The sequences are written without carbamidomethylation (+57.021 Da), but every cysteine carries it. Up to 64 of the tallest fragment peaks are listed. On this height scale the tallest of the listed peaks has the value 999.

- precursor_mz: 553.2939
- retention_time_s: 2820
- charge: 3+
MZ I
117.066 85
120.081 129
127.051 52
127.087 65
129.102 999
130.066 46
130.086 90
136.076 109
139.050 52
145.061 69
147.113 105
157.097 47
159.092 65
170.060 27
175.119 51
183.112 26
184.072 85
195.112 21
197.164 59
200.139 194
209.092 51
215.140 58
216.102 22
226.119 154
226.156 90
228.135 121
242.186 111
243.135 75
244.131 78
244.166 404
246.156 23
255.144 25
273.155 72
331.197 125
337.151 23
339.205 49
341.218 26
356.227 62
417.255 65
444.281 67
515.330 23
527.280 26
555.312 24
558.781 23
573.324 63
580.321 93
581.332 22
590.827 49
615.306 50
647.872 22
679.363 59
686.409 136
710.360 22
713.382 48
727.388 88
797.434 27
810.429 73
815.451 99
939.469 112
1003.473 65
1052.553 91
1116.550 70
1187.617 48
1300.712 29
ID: GSGVLKIEM(+15.99)FYNRK (confidence 99%)
PTMs: oxidation on M9 | Elemental formula: C74H120N20O21S | Monoisotopic mass: 1656.8658 Da | Share of listed intensity explained: 50% | Order not shown by the fragments: G1-S2, G3-V4, L5-K6, E8-M9, N12-R13
Peak identities:
147.113	y1
417.255	y3
580.321	y4
727.388	y5
1003.473	y7
1116.550	y8
558.781	y8 2+
679.363	y10 2+
145.061	b2
129.102	y1-H2O
130.086	y1-NH3
710.360	y5-NH3
810.429	y6-CH4SO
939.469	y7-CH4SO
1052.553	y8-CH4SO
127.051	b2-H2O
184.072	b3-H2O
117.066	a2
226.119	int(SGV-H2O)
244.131	int(SGV)
120.081	immonium F
136.076	immonium Y

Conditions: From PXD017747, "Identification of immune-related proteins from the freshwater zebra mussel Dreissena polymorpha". The biological material was derived from Dreissena polymorpha. The sample was digested using trypsin. Note that the instrument was Q Exactive HF.